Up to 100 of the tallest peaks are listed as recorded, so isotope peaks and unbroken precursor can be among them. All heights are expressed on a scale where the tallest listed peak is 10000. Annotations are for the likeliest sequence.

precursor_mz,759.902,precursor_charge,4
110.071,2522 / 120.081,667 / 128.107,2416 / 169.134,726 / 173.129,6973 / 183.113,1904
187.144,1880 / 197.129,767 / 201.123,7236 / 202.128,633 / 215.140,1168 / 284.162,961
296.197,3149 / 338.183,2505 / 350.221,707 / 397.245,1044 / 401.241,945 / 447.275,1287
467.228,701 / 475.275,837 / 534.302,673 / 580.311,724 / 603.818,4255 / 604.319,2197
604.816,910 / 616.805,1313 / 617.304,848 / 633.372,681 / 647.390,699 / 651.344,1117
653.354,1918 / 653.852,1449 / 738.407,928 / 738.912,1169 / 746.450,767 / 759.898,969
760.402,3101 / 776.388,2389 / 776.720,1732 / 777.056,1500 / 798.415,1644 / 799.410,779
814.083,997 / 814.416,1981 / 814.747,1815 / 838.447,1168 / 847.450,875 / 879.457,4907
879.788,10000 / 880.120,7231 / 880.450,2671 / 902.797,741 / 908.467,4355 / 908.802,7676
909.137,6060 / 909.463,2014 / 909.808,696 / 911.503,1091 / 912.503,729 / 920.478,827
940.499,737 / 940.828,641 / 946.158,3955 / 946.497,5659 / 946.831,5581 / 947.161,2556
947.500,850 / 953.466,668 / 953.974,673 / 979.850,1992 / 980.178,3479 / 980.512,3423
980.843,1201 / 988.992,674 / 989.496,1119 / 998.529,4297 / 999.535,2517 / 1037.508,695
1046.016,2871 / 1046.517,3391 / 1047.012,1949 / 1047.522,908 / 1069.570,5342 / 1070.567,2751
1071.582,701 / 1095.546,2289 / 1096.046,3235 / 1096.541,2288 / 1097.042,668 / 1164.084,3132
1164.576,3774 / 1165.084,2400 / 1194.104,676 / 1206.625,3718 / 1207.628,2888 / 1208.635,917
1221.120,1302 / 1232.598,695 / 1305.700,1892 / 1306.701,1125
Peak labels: 338.18 [y2], 467.23 [y3], 580.31 [y4], 651.34 [y5], 798.42 [y6], 911.50 [y7], 998.53 [y8], 1069.57 [y9], 1206.63 [y10], 603.82 [y10++], 1305.70 [y11], 653.35 [y11++], 738.41 [y13++], 838.45 [y15++], 953.47 [y17++], 988.99 [y18++], 1046.02 [y19++], 1095.55 [y20++], 1164.08 [y21++], 776.39 [y21+++], 814.08 [y22+++], 879.46 [y24+++], 908.47 [y25+++], 946.16 [y26+++], 979.85 [y27+++], 201.12 [b2], 401.24 [b4], 1037.51 [y19-NH3++], 183.11 [b2-H2O], 296.20 [b3-H2O], 173.13 [a2], 759.90 [precursor++++], 169.13 [internal-PV-CO], 187.14 [internal-TL-CO], 197.13 [internal-PV], 215.14 [internal-TL], 284.16 [internal-SPV], 350.22 [internal-VLH], 397.25 [internal-LSPV], 447.28 [internal-PVLH], 110.07 [immonium H], 120.08 [immonium F], 202.13 [b2 13C], 604.32 [y10++ 13C], 604.82 [y10++ 13C2], 653.85 [y11++ 13C], 738.91 [y13++ 13C], 776.72 [y21+++ 13C], 777.06 [y21+++ 13C2], 814.42 [y22+++ 13C], 814.75 [y22+++ 13C2], 879.79 [y24+++ 13C], 880.12 [y24+++ 13C2], 880.45 [y24+++ 13C3], 908.80 [y25+++ 13C], 909.14 [y25+++ 13C2], 912.50 [y7 13C], 946.50 [y26+++ 13C], 946.83 [y26+++ 13C2], 947.16 [y26+++ 13C3], 953.97 [y17++ 13C], 980.18 [y27+++ 13C], 980.51 [y27+++ 13C2], 980.84 [y27+++ 13C3], 989.50 [y18++ 13C], 999.54 [y8 13C], 1046.52 [y19++ 13C], 1047.01 [y19++ 13C2], 1047.52 [y19++ 13C3], 1070.57 [y9 13C], 1096.05 [y20++ 13C], 1096.54 [y20++ 13C2], 1097.04 [y20++ 13C3], 1164.58 [y21++ 13C], 1165.08 [y21++ 13C2], 1207.63 [y10 13C], 1208.64 [y10 13C2], 1306.70 [y11 13C]
Suggested sequence: VTLSPVLHVNADDAEAVVHASLFALEYR - near certain
Elemental formula: C137H214N36O42 | Calculated monoisotopic mass: 3035.5716 Da | Intensity explained: 89% | Backbone bonds with an ion: 22 of 27 | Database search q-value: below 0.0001 | Protein match: oxoglutarate dehydrogenase (succinyl-transferring) (Celly_1820, F0RC09) | Protein positions: 395-422 | Protein's organism: Cellulophaga lytica | Order not fixed by the main ion series: P5-V6, A14-E15, A16-V17, Y27-R28

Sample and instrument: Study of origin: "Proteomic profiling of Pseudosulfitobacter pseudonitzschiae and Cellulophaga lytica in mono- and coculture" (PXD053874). Organisms in this study: Cellulophaga lytica and Pseudosulfitobacter pseudonitzschiae. Experimental condition: material: cells from agar colonies; medium: RMAR agar (1.2% agar). The peptides come from proteins digested with trypsin. Instrument: Orbitrap Exploris 480 (fragmentation by HCD).